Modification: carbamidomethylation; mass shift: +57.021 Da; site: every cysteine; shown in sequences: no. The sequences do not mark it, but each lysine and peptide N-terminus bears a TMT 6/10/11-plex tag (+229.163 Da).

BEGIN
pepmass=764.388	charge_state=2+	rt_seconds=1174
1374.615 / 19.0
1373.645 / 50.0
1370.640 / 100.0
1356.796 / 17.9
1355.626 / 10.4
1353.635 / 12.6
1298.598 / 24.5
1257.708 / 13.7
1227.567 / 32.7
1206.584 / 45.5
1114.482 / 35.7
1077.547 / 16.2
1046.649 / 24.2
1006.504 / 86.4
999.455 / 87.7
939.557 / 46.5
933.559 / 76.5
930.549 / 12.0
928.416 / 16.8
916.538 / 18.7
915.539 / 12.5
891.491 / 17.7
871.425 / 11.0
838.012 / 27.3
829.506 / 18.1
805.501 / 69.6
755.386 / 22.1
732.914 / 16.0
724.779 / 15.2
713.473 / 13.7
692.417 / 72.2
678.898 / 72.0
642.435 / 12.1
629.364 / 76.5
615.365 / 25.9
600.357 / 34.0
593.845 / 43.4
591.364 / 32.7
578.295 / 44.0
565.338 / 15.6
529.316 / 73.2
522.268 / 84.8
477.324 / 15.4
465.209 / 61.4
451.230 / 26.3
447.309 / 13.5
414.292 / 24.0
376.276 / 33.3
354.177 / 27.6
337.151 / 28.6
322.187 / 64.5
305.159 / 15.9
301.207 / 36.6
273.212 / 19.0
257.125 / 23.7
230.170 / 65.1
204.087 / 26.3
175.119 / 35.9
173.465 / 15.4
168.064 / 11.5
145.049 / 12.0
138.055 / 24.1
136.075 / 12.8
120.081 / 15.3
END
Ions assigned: 999.46: y8, 1006.50: b7, 522.27: y4, 529.32: b3, 230.17: intact tag, 322.19: y2, 1206.58: b9, 301.21: b1, 175.12: y1, 1114.48: y9, 600.36: b4, 1227.57: y10, 451.23: y3, 414.29: b2, 755.39: p-18^2, 273.21: a1, 928.42: y7, 1077.55: b8, 305.16: y2-17, 120.08: F immonium, 136.08: Y immonium
Rank 1: AIDAYQDAEFR [secure]
Formula: C65[13C]4H103N16[15N]O22 | Calculated monoisotopic mass: 1526.7568 Da | Share of listed intensity explained: 39% | Source protein: ATP-binding cassette half-transporter cadmium sensitive 1 (Cds1, Q6VTH1) | Location: 533-543 | Species: Chlamydomonas reinhardtii | Stretches of unproven order: Y5-D7

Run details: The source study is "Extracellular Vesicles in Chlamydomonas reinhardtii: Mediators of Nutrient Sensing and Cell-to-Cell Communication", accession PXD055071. The sample under study is from Chlamydomonas reinhardtii. The sample: material: extracellular vesicles from culture medium. The protease used was trypsin. Note that the data were acquired on Orbitrap Fusion with HCD fragmentation.